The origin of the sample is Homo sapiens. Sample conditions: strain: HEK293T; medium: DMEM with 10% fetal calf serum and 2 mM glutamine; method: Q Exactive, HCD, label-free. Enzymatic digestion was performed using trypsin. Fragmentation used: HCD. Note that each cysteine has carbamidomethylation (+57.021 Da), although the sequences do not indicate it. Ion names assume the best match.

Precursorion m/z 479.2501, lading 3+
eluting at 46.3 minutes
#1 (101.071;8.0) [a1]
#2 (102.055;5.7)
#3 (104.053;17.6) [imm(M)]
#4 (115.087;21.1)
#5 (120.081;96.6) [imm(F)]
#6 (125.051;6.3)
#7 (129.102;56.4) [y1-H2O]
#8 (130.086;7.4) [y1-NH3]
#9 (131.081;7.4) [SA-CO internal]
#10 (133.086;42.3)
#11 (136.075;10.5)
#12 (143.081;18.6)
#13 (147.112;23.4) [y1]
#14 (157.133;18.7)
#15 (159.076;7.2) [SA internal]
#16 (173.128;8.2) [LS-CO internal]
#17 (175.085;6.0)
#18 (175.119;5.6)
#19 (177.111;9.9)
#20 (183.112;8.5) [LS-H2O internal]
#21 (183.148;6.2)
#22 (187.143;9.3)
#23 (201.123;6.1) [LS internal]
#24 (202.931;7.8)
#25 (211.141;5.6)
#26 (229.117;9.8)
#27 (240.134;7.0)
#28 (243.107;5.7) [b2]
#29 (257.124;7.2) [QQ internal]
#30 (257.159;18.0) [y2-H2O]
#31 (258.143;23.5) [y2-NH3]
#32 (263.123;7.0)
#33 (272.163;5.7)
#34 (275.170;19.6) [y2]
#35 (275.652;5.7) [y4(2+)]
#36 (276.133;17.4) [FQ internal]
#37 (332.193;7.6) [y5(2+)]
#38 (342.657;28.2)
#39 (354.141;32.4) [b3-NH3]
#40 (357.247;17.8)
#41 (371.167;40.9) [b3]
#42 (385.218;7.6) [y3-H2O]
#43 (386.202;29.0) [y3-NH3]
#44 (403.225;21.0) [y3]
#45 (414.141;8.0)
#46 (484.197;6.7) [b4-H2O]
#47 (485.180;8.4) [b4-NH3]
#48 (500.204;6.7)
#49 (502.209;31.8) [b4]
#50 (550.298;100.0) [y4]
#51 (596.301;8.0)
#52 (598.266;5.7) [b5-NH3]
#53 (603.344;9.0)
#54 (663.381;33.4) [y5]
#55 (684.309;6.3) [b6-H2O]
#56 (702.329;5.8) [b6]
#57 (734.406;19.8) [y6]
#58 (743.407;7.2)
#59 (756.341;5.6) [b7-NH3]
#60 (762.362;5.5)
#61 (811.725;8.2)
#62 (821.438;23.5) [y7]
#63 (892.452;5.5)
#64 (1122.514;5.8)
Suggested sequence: QNQMLSALFQQK (confidence 0.99)
Modifications: none; Molecular formula: C62H102N18O19S; Share of listed intensity explained: 70%; Organism: Homo sapiens